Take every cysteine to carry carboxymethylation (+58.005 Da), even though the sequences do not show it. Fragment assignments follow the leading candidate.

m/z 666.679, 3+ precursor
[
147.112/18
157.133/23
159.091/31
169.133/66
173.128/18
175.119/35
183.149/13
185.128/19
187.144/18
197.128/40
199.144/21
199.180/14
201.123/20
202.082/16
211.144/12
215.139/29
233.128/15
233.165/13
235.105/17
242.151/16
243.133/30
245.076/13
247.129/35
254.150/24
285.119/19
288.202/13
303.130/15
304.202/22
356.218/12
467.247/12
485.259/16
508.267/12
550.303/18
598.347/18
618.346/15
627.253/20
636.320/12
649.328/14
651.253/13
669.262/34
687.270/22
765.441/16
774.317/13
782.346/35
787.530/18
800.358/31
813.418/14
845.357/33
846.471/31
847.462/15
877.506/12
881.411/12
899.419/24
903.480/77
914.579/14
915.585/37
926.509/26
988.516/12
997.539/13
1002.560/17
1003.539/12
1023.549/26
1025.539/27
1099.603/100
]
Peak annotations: 159.091 = immonium W | 175.119 = y1 | 254.150 = internal-PVG | 508.267 = y3 | 550.303 = y9^2 | 636.320 = y4 | 669.262 = b6-18 | 687.270 = b6 | 782.346 = b7-18 | 800.358 = b7 | 846.471 = y6 | 881.411 = b8-18 | 899.419 = b8 | 903.480 = y7 | 1002.560 = y8 | 1099.603 = y9
Call: HCTVTSLVPVGPIQWFR
Estimated confidence: 0.99
Modified residues: only the fixed ones
Explained intensity: 35%
Cleavages seen: 9 of 16
Measured neutral mass: 1997.015 Da
Termini: one end was not made by the enzyme
Residues the ladder does not order: H1-S6, P12-I13, W15-F16

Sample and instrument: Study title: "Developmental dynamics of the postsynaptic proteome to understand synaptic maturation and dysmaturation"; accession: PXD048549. Organisms in this study: Callithrix jacchus and Mus musculus. Experimental condition: health: normal; time: adult; extract: postsynaptic density fraction. The proteins underwent trypsin digestion. Fragment spectra were generated by HCD and measured on Q Exactive HF-X.